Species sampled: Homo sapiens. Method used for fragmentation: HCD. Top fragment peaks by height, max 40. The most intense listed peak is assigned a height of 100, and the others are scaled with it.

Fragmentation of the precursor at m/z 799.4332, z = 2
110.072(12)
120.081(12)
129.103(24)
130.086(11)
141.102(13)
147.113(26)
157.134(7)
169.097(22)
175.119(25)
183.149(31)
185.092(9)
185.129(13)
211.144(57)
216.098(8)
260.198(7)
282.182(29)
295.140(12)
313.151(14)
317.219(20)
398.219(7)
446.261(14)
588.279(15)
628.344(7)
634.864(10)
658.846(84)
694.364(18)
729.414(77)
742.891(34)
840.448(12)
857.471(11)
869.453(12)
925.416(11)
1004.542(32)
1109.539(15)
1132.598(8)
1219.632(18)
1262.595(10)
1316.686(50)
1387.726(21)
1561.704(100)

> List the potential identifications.
LPAPSQFQPSVEGLK (almost certain)

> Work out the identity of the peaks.
147.113 (y1); 260.198 (y2); 317.219 (y3); 446.261 (y4); 729.414 (y7); 857.471 (y8); 1004.542 (y9); 1132.598 (y10); 1219.632 (y11); 1316.686 (y12); 658.846 (y12²⁺); 1387.726 (y13); 694.364 (y13²⁺); 742.891 (y14²⁺); 211.144 (b2); 282.182 (b3); 869.453 (b8); 129.103 (y1-H2O); 130.086 (y1-NH3); 840.448 (y8-NH3); 183.149 (a2); 141.102 (int. PA-CO); 169.097 (int. PA); 185.092 (int. PS); 216.098 (int. SQ); 295.140 (int. PSQ-H2O); 313.151 (int. PSQ); 588.279 (int. PSQFQ); 120.081 (imm F)

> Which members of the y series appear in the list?
y1, y2, y3, y4, y7, y8, y9, y10, y11, y12, y13 and y14.